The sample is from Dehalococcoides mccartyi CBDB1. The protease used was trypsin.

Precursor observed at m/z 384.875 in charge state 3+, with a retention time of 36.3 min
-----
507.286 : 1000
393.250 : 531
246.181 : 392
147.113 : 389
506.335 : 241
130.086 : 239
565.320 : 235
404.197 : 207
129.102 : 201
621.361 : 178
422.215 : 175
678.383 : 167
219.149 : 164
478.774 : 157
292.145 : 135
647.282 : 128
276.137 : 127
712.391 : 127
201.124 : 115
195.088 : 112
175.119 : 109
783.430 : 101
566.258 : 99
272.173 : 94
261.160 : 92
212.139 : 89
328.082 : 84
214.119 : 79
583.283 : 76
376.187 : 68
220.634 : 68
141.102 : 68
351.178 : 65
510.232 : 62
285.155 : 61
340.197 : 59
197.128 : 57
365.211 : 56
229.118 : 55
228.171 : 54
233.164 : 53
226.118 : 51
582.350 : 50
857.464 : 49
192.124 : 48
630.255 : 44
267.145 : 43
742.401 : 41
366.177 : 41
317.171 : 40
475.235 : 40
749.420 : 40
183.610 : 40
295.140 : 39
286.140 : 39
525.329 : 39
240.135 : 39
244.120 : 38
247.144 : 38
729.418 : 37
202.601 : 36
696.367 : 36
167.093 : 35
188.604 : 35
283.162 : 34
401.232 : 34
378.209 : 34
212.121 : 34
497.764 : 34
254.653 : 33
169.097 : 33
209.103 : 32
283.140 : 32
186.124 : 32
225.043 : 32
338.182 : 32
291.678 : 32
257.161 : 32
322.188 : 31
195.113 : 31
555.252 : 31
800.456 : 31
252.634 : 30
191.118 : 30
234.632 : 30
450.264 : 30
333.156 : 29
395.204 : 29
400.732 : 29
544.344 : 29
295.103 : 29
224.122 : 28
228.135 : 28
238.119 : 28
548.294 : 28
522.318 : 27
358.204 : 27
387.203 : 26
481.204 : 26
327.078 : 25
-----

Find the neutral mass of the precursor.
Take the m/z, subtract 1.00728, multiply what remains by 3, and you get 1151.603 Da.

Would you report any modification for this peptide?
Yes, the peptide bears oxidation on M1.

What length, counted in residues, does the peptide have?
Number of residues: 10.

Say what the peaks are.
147.113 -> y1, 246.181 -> y2, 393.250 -> y3, 197.128 -> y3²⁺, 506.335 -> y4, 621.361 -> y5, 678.383 -> y6, 749.420 -> y7, 276.137 -> b2, 404.197 -> b3, 202.601 -> b3²⁺, 475.235 -> b4, 238.119 -> b4²⁺, 647.282 -> b6, 129.102 -> y1-H2O, 130.086 -> y1-NH3, 228.171 -> y2-H2O, 212.139 -> b2-CH4SO, 340.197 -> b3-CH4SO, 229.118 -> b4-H2O²⁺, 583.283 -> b6-CH4SO, 630.255 -> b6-NH3, 696.367 -> b7-CH4SO, 286.140 -> internal GDL, 376.187 -> internal DLF

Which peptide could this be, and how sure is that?
M(+15.99)KQAGDLFVK
How sure: almost certain
Could also be: none

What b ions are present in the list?
b2, b3, b4 and b6.